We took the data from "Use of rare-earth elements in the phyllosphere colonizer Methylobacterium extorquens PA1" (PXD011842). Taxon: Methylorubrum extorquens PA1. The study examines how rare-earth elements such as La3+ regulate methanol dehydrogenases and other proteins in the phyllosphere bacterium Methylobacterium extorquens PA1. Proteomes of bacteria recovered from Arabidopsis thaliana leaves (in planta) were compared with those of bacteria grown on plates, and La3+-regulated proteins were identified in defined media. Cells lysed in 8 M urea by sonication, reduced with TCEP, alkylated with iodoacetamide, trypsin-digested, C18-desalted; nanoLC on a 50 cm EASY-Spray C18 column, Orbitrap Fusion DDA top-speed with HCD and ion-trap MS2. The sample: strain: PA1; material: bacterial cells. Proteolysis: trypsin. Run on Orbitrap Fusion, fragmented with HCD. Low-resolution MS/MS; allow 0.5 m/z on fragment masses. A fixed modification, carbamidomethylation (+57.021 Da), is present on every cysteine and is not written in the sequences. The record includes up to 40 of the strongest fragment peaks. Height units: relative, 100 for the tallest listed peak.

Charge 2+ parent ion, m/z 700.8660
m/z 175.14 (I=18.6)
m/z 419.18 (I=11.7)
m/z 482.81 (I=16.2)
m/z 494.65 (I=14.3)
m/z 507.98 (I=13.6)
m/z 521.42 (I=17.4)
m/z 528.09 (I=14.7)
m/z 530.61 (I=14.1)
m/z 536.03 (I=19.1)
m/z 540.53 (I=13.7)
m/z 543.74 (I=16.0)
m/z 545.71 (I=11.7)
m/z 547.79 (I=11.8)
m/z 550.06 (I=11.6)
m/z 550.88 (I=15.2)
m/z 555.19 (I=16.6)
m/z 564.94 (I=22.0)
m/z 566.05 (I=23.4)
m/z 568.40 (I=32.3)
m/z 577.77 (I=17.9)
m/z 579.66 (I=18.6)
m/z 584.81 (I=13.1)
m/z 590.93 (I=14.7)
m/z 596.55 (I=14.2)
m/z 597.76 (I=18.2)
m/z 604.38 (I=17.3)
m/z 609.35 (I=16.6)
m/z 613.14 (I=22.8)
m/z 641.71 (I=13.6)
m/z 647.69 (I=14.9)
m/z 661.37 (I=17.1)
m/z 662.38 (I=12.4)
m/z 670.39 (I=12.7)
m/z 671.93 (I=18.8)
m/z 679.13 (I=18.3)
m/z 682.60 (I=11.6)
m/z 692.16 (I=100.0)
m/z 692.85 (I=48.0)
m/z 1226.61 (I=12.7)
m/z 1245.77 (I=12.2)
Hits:
#1 RPGQTAETGQTVR [0.90]
Theoretical neutral mass: 1399.7168 Da | Error: +0.5 ppm | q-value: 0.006 | Order not fixed by the main ion series: R1-G3, Q4-T5, A6-E7, T8-V12
Marked peaks: y1 175.14, y6 661.37, y10(2+) 545.71, b5 540.53, b12 1226.61, precursor-H2O(2+) 692.16, precursor-NH3(2+) 692.85